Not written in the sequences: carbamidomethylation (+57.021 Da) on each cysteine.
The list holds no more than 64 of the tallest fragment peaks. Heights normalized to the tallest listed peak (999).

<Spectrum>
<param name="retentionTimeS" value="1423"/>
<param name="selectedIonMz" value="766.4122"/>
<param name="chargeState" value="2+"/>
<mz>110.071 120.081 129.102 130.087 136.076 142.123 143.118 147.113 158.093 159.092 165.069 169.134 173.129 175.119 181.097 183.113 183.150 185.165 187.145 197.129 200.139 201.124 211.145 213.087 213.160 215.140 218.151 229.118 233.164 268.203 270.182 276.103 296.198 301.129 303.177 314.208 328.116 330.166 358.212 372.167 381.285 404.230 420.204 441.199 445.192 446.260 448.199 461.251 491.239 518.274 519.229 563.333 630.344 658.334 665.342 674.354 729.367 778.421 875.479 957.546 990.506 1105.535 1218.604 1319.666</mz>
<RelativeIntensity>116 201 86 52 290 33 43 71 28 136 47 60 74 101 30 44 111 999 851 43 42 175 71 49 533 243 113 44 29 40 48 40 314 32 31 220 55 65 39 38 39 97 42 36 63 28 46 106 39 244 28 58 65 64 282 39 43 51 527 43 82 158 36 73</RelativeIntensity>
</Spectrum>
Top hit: LVTIDDPIFGGWAK
Probability correct: 0.99
Mods: none
Elemental formula: C73H110N16O20
Theoretical neutral mass: 1530.8082 Da
Explained intensity: 81%
Cleavages seen: 12 of 13
Observed mass: 1530.810 Da
Peak annotations:
| m/z | ion |
|---|---|
| 147.113 | y1 |
| 218.151 | y2 |
| 404.230 | y3 |
| 461.251 | y4 |
| 518.274 | y5 |
| 665.342 | y6 |
| 778.421 | y7 |
| 875.479 | y8 |
| 990.506 | y9 |
| 1105.535 | y10 |
| 1319.666 | y12 |
| 213.160 | b2 |
| 314.208 | b3 |
| 129.102 | y1-H2O |
| 130.087 | y1-NH3 |
| 200.139 | y2-H2O |
| 201.124 | y2-NH3 |
| 296.198 | b3-H2O |
| 185.165 | a2 |
| 183.150 | int(PI-CO) |
| 187.145 | int(TI-CO) |
| 197.129 | int(TI-H2O) |
| 211.145 | int(PI) |
| 213.087 | int(DP) |
| 215.140 | int(TI) |
| 229.118 | int(ID) |
| 301.129 | int(GGW) |
| 328.116 | int(DDP) |
| 330.166 | int(TID) |
| 358.212 | int(PIF) |
| 372.167 | int(GGWA) |
| 441.199 | int(IDDP) |
| 445.192 | int(TIDD) |
| 448.199 | int(FGGW) |
| 658.334 | int(PIFGGW) |
| 120.081 | immonium F |
| 159.092 | immonium W |

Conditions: Digestion was done with trypsin. Fragmentation was carried out by HCD, with Q Exactive as the instrument.